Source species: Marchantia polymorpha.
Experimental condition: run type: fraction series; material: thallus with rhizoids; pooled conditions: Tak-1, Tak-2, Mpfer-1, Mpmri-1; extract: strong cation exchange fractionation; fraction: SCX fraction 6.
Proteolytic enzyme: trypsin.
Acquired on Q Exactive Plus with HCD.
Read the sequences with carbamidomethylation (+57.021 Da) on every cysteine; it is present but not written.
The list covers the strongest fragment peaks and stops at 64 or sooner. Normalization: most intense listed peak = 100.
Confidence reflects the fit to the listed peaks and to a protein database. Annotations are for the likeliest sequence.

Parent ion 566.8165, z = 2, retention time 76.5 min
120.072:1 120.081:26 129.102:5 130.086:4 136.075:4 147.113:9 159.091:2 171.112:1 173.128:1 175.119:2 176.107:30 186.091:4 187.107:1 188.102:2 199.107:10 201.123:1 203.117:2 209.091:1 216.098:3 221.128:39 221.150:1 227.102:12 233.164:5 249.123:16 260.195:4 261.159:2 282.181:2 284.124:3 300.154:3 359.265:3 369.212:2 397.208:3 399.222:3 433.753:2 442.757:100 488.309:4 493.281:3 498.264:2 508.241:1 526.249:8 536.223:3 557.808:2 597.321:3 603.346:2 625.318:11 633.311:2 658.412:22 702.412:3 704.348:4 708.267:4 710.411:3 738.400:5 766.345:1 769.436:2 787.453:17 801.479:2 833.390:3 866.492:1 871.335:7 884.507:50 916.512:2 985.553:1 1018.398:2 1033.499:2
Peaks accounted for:
147.113	y1 +K
260.195	y2 +L
359.265	y3 +V
488.309	y4 +E
658.412	y6 +GL
787.453	y7 +E
884.507	y8 +P
442.757	y8^2+
985.553	y9 +T
493.281	y9^2+
249.123	b2 +FT
129.102	y1-H2O
130.086	y1-NH3
866.492	y8-H2O
433.753	y8-H2O^2+
221.128	a2
557.808	p-H2O^2+
171.112	internal-GL
199.107	internal-TP
209.091	internal-PE-H2O
227.102	internal-PE
284.124	internal-PEG
300.154	internal-EGL
397.208	internal-PEGL
399.222	internal-GLEV
526.249	internal-PEGLE
625.318	internal-PEGLEV
120.081	F immonium
Peptide call: FTPEGLEVLK - 99%
Mass error: +0.8 ppm | Bonds covered: 8 of 9 | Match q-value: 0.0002